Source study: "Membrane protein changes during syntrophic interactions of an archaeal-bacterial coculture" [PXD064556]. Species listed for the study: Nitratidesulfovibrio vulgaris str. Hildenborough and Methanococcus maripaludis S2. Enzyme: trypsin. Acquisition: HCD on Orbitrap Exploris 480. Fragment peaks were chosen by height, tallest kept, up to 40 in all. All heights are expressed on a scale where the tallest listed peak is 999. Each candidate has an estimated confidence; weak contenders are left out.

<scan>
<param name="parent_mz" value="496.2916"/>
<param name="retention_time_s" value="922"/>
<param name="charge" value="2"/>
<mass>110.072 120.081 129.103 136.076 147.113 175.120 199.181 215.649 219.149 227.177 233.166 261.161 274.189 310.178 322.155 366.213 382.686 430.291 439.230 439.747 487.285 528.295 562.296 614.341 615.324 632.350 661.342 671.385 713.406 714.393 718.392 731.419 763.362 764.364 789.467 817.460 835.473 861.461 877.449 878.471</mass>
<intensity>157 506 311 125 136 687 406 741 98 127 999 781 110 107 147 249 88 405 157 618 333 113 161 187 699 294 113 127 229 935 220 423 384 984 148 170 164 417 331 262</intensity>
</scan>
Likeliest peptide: LFVSDRVR
Confidence: 0.99
Molecular formula: C44H74N14O12
Precursor mass error: +7.6 ppm
Share of listed intensity explained: 62%
Cleavages seen: 6 of 7
Protein's organism: Nitratidesulfovibrio vulgaris
Measured neutral mass: 990.569 Da
Order not fixed by the main ion series: S4-D5
Fragment annotation:
mz,ion
233.166,a2
714.393,y6-NH3
261.161,b2
615.324,y5-NH3
175.120,y1
439.747,y7 2+
120.081,imm F
731.419,y6
861.461,y7-NH3
430.291,y3
487.285,precursor-H2O 2+
632.350,y5
366.213,y6 2+
713.406,y6-H2O
718.392,b6
614.341,y5-H2O
817.460,b7
789.467,a7
528.295,y4-NH3
274.189,y2